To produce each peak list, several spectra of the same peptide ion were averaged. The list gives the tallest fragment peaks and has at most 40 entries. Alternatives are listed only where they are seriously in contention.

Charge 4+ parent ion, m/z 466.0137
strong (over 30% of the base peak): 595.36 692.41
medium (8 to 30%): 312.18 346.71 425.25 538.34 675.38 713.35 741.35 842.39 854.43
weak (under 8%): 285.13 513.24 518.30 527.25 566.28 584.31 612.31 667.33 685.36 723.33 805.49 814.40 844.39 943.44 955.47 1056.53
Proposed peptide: TTDLVHFELLPGLLHR [99%]
Modifications: none; Monoisotopic mass: 1860.0258 Da; Explained intensity: 71%; Bonds covered: 9 of 15; Order not shown by the fragments: T1-H6, H15-R16
Interpreted peaks: int(HF) (285.13), y2 (312.18), y6^2 (346.71), y3 (425.25), int(VHFE) (513.24), int(PGLLH) (518.30), int(HFEL) (527.25), y4 (538.34), y5 (595.36), b6 (667.33), y6-NH3 (675.38), y6 (692.41), y7 (805.49), b7 (814.40), b8 (943.44), b9 (1056.53)

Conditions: The sample under study is from Zea mays. For these spectra the fragmentation method was CID.